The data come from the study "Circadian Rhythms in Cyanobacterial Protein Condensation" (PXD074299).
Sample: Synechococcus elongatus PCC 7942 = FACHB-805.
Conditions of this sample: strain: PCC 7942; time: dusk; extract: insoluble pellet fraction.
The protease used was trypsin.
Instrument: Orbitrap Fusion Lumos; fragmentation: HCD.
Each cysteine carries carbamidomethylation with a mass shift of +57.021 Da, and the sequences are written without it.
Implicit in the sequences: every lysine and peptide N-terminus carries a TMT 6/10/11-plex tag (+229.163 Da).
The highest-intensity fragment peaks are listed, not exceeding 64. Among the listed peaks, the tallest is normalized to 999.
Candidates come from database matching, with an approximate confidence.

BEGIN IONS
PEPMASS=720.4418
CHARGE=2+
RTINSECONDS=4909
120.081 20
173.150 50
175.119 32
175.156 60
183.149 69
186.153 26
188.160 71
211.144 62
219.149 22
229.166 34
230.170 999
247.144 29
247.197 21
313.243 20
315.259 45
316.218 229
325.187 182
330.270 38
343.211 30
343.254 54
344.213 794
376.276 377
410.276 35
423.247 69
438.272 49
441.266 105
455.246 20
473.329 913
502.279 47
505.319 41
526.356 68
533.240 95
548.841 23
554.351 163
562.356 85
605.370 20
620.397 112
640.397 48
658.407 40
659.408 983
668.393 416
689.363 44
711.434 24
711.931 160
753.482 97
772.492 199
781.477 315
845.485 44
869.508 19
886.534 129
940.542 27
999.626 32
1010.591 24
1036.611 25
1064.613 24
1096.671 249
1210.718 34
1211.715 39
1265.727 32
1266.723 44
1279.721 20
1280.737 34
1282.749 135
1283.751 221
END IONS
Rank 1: NPLNLPWK (prob. 0.99)
Modified residues: only the fixed ones; Formula: C63[13C]8H112N14[15N]2O15; Explained intensity: 69%; Backbone bonds with an ion: 7 of 7; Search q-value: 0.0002
Annotated peaks: {"230.170": "tag ion", "659.408": "y3", "344.213": "b1", "668.393": "b4", "376.276": "y1", "781.477": "b5", "1096.671": "y7", "316.218": "a1", "772.492": "y4", "325.187": "int. PLN", "554.351": "b3", "711.931": "parent-NH3(2+)", "886.534": "y5", "441.266": "b2", "753.482": "a5", "562.356": "y2", "183.149": "int. PL-CO", "526.356": "a3", "211.144": "int. PL", "438.272": "int. PLNL", "640.397": "a4", "999.626": "y6", "1036.611": "a7", "711.434": "parent-H2O(2+)", "1064.613": "b7", "548.841": "y7(2+)", "869.508": "y5-NH3"}